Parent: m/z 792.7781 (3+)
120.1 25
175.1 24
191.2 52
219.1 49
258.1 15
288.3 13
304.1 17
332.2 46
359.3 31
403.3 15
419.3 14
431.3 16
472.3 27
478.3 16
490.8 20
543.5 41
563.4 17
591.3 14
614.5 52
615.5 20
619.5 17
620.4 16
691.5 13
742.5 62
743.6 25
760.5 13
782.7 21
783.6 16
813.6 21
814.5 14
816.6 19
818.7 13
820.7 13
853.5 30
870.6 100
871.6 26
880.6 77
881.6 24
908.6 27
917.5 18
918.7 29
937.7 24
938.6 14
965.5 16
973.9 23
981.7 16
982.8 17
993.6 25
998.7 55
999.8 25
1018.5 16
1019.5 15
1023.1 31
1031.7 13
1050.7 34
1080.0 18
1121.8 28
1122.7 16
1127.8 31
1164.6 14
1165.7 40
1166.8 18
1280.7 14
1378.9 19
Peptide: AFLVLQHAGLAQEQGAQAAIAIR (0.99)
Modified residues: none
Molecular formula: C106H174N32O30
Monoisotopic mass: 2375.3074 Da
Explained intensity: 67%
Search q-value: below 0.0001
From protein: Uncharacterized protein (TGME49_289540, S8EZZ7)
Position in protein: 398-420
Peak annotations:
y(9)+	870.6
b(8)+	880.6
y(7)+	742.5
y(10)+	998.7
a(2)+	191.2
y(6)+	614.5
b(2)+	219.1
b(3)+	332.2
y(5)+	543.5
b(10)+	1050.7
y(11)+	1127.8
y(3)+	359.3
y(20)++	1023.1
b(11)+	1121.8
y(4)+	472.3
y(9)+ 13C	871.6
imm(F)	120.1
y(7)+ 13C	743.6
y(10)+ 13C	999.8
b(9)+	937.7
b(8)+ 13C	881.6
y(1)+	175.1
y(19)++	973.9
y(8)+	813.6
b(15)++	782.7
y(6)+ 13C	615.5
b(13)+	1378.9
y(21)++	1080.0
y(12)-H2O++	619.5
b(11)+ 13C	1122.7
b(4)+	431.3
y(8)+ 13C	814.5
b(9)+ 13C	938.6
y(2)+	288.3

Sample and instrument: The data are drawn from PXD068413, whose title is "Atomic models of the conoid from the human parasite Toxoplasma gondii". organism=Toxoplasma gondii. The protein sample was treated with trypsin for digestion. Analysis was carried out on Orbitrap Eclipse. Low-resolution MS/MS; allow 0.5 m/z on fragment masses.